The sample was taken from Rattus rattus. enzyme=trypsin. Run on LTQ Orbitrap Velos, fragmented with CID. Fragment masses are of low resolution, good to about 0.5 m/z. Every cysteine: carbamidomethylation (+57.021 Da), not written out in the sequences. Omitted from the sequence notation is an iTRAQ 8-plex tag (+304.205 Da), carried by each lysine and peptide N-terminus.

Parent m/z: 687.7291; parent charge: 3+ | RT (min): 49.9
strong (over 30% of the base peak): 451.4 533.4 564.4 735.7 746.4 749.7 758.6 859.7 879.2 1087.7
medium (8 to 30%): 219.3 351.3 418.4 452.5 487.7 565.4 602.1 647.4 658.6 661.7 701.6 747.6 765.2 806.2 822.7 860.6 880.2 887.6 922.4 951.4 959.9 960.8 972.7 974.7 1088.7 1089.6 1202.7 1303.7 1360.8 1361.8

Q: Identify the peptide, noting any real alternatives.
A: LDNVLLDSEGHIK
Probability correct: 0.99

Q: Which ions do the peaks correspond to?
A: y3^2 = 351.3, b1 = 418.4, y1 = 451.4, y1 isotope = 452.5, y6^2 = 487.7, b2 = 533.4, y2 = 564.4, y2 isotope = 565.4, y8^2 = 602.1, b3 = 647.4, y9^2 = 658.6, y3 = 701.6, b4 = 746.4, b4 isotope = 747.6, b11^2 = 749.7, y4 = 758.6, y11^2 = 765.2, b12^2 = 806.2, y12^2 = 822.7, b5 = 859.7, b5 isotope = 860.6, y5 = 887.6, b6 = 972.7, y6 = 974.7, b7 = 1087.7, b7 isotope = 1088.7, y7 = 1089.6, y8 = 1202.7, b9 = 1303.7, b10 = 1360.8, b10 isotope = 1361.8

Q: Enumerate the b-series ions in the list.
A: b1, b2, b3, b4, b5, b6, b7, b9, b10, b11 and b12.

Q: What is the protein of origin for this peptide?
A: Protein kinase C iota type (Prkci, F1M7Y5, Rattus norvegicus), residues 381 to 393; number of other genes with the same peptide: 1.

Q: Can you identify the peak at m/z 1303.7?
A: The signal at m/z 1303.7 corresponds to b9, namely the first 9 residues (LDNVLLDSE), charge 1+.